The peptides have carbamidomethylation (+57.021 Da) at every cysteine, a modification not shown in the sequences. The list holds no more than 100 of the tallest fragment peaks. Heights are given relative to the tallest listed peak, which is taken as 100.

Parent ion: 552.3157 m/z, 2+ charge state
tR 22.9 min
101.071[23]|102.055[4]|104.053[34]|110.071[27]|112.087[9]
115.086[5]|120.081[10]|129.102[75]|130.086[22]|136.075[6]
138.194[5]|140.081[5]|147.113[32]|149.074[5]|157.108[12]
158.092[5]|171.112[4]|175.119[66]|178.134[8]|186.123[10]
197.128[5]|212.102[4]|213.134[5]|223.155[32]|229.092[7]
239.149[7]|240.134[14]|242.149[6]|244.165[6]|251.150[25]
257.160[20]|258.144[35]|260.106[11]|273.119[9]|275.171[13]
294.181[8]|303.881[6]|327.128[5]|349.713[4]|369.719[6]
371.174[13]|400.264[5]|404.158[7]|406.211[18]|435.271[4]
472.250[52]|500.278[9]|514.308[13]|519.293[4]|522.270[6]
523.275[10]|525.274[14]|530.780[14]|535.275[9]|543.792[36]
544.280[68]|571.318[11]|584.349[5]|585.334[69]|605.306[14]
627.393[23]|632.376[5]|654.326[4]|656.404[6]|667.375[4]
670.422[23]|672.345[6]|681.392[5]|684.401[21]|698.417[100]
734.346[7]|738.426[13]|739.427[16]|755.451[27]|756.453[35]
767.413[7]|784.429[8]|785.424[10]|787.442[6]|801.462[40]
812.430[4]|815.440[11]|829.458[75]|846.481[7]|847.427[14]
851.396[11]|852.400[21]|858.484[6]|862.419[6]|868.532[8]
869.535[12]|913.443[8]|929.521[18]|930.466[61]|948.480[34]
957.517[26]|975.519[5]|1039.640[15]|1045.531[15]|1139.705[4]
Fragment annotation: 147.11 (y1); 275.17 (y2); 406.21 (y3); 519.29 (y4); 632.38 (y5); 472.25 (b4); 585.33 (b5); 698.42 (b6); 349.71 (b6(2+)); 829.46 (b7); 957.52 (b8); 129.10 (y1-18); 130.09 (y1-17); 257.16 (y2-18); 258.14 (y2-17); 239.15 (b2-17); 681.39 (b6-17); 812.43 (b7-17); 670.42 (a6); 801.46 (a7); 929.52 (a8); 101.07 (imm Q); 104.05 (imm M); 112.09 (imm R-17)
Candidate: RVTDIIMQK (99%)
Modifications: none
Precursor mass error: -0.0 ppm
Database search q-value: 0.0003
Protein: Kinesin-like protein KIF21A (KIF21A, Q7Z4S6)
Neutral mass: 1102.617 Da
Residues whose order the peaks leave open: R1-D4
Probable co-eluting peptide: RTIEALMDR (2+), giving 175.12 (y1); 500.28 (b4); 571.32 (b5); 605.31 (y5); 684.40 (b6); 734.35 (y6); 815.44 (b7); 847.43 (y7); 930.47 (b8); 948.48 (y8)

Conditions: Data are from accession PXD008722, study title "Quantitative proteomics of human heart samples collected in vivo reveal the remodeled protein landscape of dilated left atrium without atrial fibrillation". Taxonomy: Homo sapiens. Sample conditions: material: right atrium biopsy; clinical group: mitral valve regurgitation; fraction: 8. Protease for the digest: trypsin. Instrument = Q Exactive; fragmentation = HCD.